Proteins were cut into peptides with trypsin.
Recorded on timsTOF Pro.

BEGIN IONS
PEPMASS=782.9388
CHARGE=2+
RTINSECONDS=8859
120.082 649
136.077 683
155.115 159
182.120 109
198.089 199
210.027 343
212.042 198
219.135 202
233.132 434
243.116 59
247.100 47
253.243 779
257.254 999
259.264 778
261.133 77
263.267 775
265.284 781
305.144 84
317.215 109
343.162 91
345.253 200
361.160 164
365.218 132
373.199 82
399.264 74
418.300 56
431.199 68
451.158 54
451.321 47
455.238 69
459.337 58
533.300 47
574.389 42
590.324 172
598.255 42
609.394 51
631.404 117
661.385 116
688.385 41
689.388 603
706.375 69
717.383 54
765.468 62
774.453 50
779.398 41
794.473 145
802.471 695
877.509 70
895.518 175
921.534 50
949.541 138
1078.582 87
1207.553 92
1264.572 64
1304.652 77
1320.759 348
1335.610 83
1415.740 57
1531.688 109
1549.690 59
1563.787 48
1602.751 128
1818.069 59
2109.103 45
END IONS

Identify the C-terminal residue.
L/I, that is, leucine or isoleucine.

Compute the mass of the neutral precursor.
The expression (m/z − 1.00728) × 2 evaluates to 1563.863 Da.

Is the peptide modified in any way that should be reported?
The answer is yes: a TMTpro tag on the N-terminus.

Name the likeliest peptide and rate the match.
[TMTpro]-NNGVLFENQLL
Reliability: 0.99

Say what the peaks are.
imm F at 120.082; b2 at 533.300; b3 at 590.324; b4 at 689.388; b5 at 802.471; b6 at 949.541; b7 at 1078.582

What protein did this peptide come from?
AP-2 complex subunit alpha (Ap2a2, A0A9J7JKZ4), residues 713 to 723.

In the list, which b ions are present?
b2, b3, b4, b5, b6 and b7.

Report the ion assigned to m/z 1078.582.
The peak at m/z 1078.582 is b7: the first 7 residues (NNGVLFE), charge 1+.